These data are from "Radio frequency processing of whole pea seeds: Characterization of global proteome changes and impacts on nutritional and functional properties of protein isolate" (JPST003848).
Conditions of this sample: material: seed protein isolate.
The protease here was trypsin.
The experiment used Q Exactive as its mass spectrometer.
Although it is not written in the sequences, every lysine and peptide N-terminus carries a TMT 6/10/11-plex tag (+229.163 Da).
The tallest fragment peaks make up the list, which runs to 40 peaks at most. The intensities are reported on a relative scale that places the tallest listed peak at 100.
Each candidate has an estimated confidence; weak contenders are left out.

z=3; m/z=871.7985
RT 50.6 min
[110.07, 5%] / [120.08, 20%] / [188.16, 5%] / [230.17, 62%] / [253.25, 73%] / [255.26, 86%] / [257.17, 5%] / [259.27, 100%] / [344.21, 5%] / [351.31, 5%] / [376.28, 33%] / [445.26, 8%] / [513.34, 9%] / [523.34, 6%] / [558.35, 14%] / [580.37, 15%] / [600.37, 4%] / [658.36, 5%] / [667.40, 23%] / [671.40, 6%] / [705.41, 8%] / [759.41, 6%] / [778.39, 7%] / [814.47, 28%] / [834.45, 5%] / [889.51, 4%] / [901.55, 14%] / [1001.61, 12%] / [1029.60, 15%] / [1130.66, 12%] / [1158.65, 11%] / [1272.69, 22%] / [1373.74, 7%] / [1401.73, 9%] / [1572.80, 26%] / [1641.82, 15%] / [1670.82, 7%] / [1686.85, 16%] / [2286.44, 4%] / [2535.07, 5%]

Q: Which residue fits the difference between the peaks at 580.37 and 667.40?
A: Delta = 87.03; match: serine (S) (residue mass 87.03).

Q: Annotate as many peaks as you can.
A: y1 +K at 376.28, y2 +F at 523.34, y3 +G at 580.37, y4 +S at 667.40, y5 +F at 814.47, b4 at 901.55, b5 +Q at 1029.60, b6 +E at 1158.65, b7 +N at 1272.69, b8 +E at 1401.73, b10 +GN at 1572.80, b11 +N at 1686.85, b10-NH3++ at 778.39, a5 at 1001.61, a6 at 1130.66, a8 at 1373.74, imm. F at 120.08, intact tag at 230.17

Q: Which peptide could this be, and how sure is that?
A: GKQEQENEGNNIFSGFK, probability 0.99

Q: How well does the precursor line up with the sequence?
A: The error is -2.5 ppm, given a calculated m/z of 871.8007.

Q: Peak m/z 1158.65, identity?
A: mz=1158.65; ion=b6; description=the first 6 residues (GKQEQE), charge 1+

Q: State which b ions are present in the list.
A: b4, b5, b6, b7, b8, b10 and b11.

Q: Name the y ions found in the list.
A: y1, y2, y3, y4 and y5.